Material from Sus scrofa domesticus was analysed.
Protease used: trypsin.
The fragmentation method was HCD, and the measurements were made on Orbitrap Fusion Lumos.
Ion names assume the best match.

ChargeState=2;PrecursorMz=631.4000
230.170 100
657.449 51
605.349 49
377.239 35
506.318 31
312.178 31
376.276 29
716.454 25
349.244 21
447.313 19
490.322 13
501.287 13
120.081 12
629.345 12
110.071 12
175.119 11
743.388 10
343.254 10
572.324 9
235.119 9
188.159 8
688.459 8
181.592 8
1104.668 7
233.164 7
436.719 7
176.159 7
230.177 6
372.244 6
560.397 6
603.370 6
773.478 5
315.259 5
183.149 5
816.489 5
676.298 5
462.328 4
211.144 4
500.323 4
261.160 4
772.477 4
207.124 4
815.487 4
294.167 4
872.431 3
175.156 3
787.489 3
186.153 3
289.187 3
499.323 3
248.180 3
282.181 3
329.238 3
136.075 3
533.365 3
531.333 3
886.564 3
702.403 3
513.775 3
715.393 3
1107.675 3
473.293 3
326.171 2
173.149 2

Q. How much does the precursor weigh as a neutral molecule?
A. 1260.785 Da, calculated as (m/z − 1.00728) × 2.

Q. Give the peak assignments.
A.
- 120.081: F immonium
- 230.170: tag ion
- 282.181: int(PLA)
- 326.171: int(IDP)
- 349.244: a1
- 376.276: y1
- 377.239: b1
- 447.313: y2
- 462.328: a2
- 490.322: b2
- 560.397: y3
- 605.349: b3
- 657.449: y4
- 702.403: b4
- 772.477: y5
- 787.489: a5
- 815.487: b5

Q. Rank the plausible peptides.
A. [TMT6plex]-FIDPLAK[TMT6plex]
Confidence: firm, 99%

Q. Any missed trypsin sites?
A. None were missed.

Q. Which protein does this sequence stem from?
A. DNA replication licensing factor MCM4 (MCM4, A0A4X1UAH3), residues 192 to 198; it is shared, with other genes numbering 9.